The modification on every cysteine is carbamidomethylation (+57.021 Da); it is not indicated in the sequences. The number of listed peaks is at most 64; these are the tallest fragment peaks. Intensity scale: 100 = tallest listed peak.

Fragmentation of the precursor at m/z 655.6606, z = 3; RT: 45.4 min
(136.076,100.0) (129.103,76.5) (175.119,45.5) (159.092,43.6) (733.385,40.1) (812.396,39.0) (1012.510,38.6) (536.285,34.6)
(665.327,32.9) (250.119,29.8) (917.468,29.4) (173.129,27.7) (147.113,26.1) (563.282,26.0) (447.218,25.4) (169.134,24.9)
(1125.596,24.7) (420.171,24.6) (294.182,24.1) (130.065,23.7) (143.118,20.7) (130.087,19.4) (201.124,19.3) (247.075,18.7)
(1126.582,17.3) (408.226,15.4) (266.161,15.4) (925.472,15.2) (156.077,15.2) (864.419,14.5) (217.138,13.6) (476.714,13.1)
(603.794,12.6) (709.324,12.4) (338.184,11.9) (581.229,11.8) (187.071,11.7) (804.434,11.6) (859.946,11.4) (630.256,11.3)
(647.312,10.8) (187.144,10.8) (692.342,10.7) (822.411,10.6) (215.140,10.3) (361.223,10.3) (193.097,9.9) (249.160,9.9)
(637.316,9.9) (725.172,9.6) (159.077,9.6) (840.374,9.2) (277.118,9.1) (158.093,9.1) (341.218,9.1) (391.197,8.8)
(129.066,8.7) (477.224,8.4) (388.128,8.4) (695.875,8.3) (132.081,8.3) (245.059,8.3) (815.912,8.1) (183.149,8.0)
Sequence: MDAQEHKISLFEGANFK
Est. probability: 0.99
Could also be: none found
Mods: none
Elemental formula: C87H133N23O27S
Monoisotopic mass: 1963.9462 Da
Mass error: +7.0 ppm
Explained intensity: 37%
Protein: Beta-crystallin B1 (CRYBB1, P53674)
Residues: 144-160
Protein's organism: Homo sapiens
Precursor neutral mass: 1963.960 Da
Residues whose order the peaks leave open: A3-E5, H6-K7, G13-A14
Annotated peaks:
(136.076,100.0) [?] (129.103,76.5) [y1-H2O] (175.119,45.5) [?] (159.092,43.6) [?] (733.385,40.1) [?] (812.396,39.0) [y7] (1012.510,38.6) [y9] (536.285,34.6) [y5]
(665.327,32.9) [y6] (250.119,29.8) [?] (917.468,29.4) [y16^2] (173.129,27.7) [?] (147.113,26.1) [y1] (563.282,26.0) [?] (447.218,25.4) [?] (169.134,24.9) [?]
(1125.596,24.7) [y10] (420.171,24.6) [?] (294.182,24.1) [y2] (130.065,23.7) [?] (143.118,20.7) [?] (130.087,19.4) [y1-NH3] (201.124,19.3) [?] (247.075,18.7) [b2]
(1126.582,17.3) [?] (408.226,15.4) [y3] (266.161,15.4) [?] (925.472,15.2) [y8] (156.077,15.2) [?] (864.419,14.5) [?] (217.138,13.6) [?] (476.714,13.1) [?]
(603.794,12.6) [?] (709.324,12.4) [?] (338.184,11.9) [?] (581.229,11.8) [?] (187.071,11.7) [?] (804.434,11.6) [?] (859.946,11.4) [y15^2] (630.256,11.3) [?]
(647.312,10.8) [y6-H2O] (187.144,10.8) [?] (692.342,10.7) [?] (822.411,10.6) [?] (215.140,10.3) [?] (361.223,10.3) [?] (193.097,9.9) [?] (249.160,9.9) [?]
(637.316,9.9) [?] (725.172,9.6) [?] (159.077,9.6) [?] (840.374,9.2) [b7] (277.118,9.1) [?] (158.093,9.1) [?] (341.218,9.1) [?] (391.197,8.8) [y3-NH3]
(129.066,8.7) [?] (477.224,8.4) [b8^2] (388.128,8.4) [?] (695.875,8.3) [y12^2] (132.081,8.3) [?] (245.059,8.3) [?] (815.912,8.1) [y14-NH3^2] (183.149,8.0) [?]

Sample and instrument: Species sampled: Homo sapiens. The study quantifies dehydroalanine and dehydrobutyrine modifications on human lens proteins as a function of donor age and age-related nuclear cataract. Lenses from donors of different age groups, with or without cataract, were dissected into regions and fractionated by solubility before label-free proteomics. Experimental condition: material: lens fiber cells; extract: urea-insoluble fraction; lens region: cortex. Proteolysis: trypsin. Setup: Q Exactive, HCD.